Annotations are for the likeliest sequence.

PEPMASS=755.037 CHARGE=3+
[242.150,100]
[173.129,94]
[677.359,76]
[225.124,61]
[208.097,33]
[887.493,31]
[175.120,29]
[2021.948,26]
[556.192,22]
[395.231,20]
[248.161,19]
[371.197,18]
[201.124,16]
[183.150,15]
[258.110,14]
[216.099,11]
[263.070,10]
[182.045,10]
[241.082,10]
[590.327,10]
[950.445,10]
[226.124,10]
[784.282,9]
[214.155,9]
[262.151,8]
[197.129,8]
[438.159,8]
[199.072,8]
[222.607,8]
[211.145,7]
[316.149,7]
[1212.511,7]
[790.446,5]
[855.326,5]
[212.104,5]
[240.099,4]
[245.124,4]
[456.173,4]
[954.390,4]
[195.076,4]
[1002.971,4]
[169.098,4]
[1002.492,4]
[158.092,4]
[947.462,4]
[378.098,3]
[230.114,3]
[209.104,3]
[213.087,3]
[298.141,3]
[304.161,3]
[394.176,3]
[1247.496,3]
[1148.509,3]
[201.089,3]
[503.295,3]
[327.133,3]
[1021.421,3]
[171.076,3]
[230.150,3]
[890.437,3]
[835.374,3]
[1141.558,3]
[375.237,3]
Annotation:
y1	175.120
y2	262.151
y3	375.237
y4	503.295
y5	590.327
y6	677.359
y7	790.446
y8	887.493
y17	2021.948
b2	242.150
b3	371.197
y1-NH3	158.092
y2-NH3	245.124
y17-NH3 2+	1002.971
b2-NH3	225.124
a2	214.155
internal IS-CO	173.129
internal PI-CO	183.150
internal IS	201.124
internal PI	211.145
internal NP	212.104
internal NT	216.099
internal QE-CO	230.114
internal QE-H2O	240.099
internal QE	258.110
Matches:
- LQENTEEFDRNPISSQLSR (prob. 99%)
Chemical formula: C94H151N29O36
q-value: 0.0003
Protein: Uncharacterized protein (SMACR_02899, A0A8S8ZM51)
Protein's organism: Sordaria macrospora
Observed mass: 2262.089 Da

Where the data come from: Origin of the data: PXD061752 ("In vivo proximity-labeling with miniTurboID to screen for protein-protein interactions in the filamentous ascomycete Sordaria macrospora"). The sample was prepared from Sordaria macrospora. Proximity labeling (BioID) with a smaller miniTurboID biotin ligase was tested in the filamentous fungus Sordaria macrospora, using the STRIPAK interactor SCI1 as bait. Strains expressing SCI1-TurboID, SCI1-miniTurboID (complementing a sci1 deletion) or free TurboID (control) were grown in three biological replicates, and biotinylated proteins were enriched and identified by label-free LC-MS. Sample conditions: material: mycelium, biotin affinity-enriched proteins; medium: Biomalt maize medium. The peptides come from proteins digested with trypsin. Instrument = Q Exactive HF. Fragments with a clear isotope pattern were recalculated as singly charged ions.